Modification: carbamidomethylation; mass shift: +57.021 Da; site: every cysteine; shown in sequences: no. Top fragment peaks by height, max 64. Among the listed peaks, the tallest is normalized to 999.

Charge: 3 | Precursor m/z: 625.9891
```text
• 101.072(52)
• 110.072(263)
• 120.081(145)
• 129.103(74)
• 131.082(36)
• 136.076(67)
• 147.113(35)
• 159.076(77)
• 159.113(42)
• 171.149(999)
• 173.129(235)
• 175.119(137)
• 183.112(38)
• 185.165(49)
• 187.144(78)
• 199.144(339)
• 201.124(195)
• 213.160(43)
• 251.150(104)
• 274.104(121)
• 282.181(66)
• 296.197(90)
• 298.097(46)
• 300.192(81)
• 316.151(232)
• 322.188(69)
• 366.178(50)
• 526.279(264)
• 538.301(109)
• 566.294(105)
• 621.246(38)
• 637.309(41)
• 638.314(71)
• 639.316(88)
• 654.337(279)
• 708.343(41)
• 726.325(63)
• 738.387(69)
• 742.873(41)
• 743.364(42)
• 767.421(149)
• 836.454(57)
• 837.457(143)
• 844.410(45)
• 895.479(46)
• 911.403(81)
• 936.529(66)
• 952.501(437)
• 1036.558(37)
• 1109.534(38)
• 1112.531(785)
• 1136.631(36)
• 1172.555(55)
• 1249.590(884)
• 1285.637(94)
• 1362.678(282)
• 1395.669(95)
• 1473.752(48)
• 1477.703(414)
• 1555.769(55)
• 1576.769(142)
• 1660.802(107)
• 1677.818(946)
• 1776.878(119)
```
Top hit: VVTVDLHCGQIQGFFR (0.99)
Chemical formula: C84H130N24O23S | Calculated monoisotopic mass: 1874.9461 Da | Bonds covered: 14 of 15 | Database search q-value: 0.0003 | From protein: ribose-phosphate diphosphokinase (Tb11.02.0530, Q386K8) | Residues: 246-261 | Neutral mass: 1874.945 Da
Peaks accounted for:
* 101.072 = Imm-Q
* 110.072 = Imm-H
* 120.081 = Imm-F
* 171.149 = a2
* 173.129 = int. VT-28
* 175.119 = y1
* 183.112 = int. VT-18
* 199.144 = b2
* 201.124 = int. VT
* 251.150 = int. LH
* 282.181 = b3-18
* 298.097 = int. HC
* 300.192 = b3
* 316.151 = int. TVD
* 322.188 = y2
* 366.178 = int. DLH
* 526.279 = y4
* 637.309 = y5-17
* 654.337 = y5
* 767.421 = y6
* 895.479 = y7
* 952.501 = y8
* 1109.534 = b10
* 1112.531 = y9
* 1249.590 = y10
* 1362.678 = y11
* 1477.703 = y12
* 1576.769 = y13
* 1660.802 = y14-17
* 1677.818 = y14
* 1776.878 = y15

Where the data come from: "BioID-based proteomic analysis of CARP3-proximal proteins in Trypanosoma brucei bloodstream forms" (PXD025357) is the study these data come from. Sample origin: Trypanosoma brucei. Experimental condition: material: cells; time: bloodstream form. The peptides result from digestion with trypsin. Acquisition was done on Q Exactive. These are deconvoluted peaks, so an ion of higher charge, the precursor included, can appear at its 1+ m/z.